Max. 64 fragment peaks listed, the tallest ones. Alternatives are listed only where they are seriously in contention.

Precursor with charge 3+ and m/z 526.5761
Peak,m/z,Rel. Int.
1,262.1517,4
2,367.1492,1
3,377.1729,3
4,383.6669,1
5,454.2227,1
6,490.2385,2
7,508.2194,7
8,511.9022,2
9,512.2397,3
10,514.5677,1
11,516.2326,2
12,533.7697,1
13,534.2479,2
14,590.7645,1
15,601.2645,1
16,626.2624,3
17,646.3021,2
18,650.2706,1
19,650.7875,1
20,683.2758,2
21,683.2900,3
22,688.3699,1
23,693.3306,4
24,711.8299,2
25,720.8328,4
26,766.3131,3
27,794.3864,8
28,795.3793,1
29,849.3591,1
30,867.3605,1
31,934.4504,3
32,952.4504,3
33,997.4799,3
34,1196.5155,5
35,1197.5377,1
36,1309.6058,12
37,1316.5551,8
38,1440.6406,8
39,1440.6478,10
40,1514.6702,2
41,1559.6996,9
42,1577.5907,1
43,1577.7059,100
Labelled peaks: {"262.1517": "y2 +SR", "377.1729": "y3 +D", "508.2194": "y4 +M", "693.3306": "y5 +K(+57.02)", "794.3864": "y6 +T", "952.4504": "y8 +GT", "534.2479": "y9^2 +D", "1196.5155": "y10 +E", "1309.6058": "y11 +L", "1440.6478": "y12 +M", "720.8328": "y12^2", "626.2624": "b5", "683.2758": "b6 +G", "601.2645": "b10^2", "1316.5551": "b11 +D", "934.4504": "y8-H2O", "646.3021": "y11-H2O^2", "711.8299": "y12-H2O^2", "766.3131": "b7-H2O", "383.6669": "b7-H2O^2", "867.3605": "b8-H2O", "650.2706": "b11-NH3^2", "1577.7059": "parent"}
Top hit: HMLEDGTTK(+57.02)MDSR
Match probability: 90%
Could also be: none close
Matched intensity: 80% | Bond coverage: 11 of 12 | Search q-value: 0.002 | Order taken from the database: S12-R13

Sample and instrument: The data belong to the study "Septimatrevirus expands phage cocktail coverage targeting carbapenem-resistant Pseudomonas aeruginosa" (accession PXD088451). Cleavage enzyme: trypsin. Instrument = timsTOF HT.